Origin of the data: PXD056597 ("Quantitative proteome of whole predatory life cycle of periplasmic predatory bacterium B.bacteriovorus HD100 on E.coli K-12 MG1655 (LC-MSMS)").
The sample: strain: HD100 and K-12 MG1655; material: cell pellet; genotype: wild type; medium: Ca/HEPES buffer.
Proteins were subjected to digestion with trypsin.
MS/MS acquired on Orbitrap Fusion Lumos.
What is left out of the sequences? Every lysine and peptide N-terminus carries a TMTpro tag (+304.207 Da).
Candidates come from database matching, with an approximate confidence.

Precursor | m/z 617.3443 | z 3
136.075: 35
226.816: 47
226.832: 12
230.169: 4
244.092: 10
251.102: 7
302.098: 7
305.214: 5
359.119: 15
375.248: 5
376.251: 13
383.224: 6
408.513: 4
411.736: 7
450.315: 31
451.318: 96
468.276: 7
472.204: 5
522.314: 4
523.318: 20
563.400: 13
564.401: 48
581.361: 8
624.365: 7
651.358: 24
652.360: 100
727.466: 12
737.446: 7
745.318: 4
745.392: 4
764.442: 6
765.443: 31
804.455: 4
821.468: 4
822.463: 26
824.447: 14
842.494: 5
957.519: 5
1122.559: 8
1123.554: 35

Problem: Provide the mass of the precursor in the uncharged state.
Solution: The m/z less the proton mass (1.00728), all multiplied by 3, is 1849.011 Da.

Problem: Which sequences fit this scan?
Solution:
1. AFEIGADDYIK: high, 99%

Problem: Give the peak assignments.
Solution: imm Y 136.075, internal GAD 244.092, internal ADD 302.098, cleaved tag 305.214, internal GADD 359.119, b1 376.251, y1 451.318, b2 523.318, y2 564.401, a3 624.365, b3 652.360, y3 727.466, a4 737.446, b4 765.443, b5-18 804.455, b5 822.463, y4 842.494, y5 957.519, b8 1123.554

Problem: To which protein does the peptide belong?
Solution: Putative transcriptional regulator PhoB-like (Bd0374, Q6MQT6), residues 135 to 145.

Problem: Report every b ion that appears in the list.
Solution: b1, b2, b3, b4, b5 and b8.

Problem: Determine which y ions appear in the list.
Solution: y1, y2, y3, y4 and y5.

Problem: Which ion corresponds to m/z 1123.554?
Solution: m/z 1123.554 corresponds to b8, i.e. the first 8 residues (AFEIGADD), charge 1+.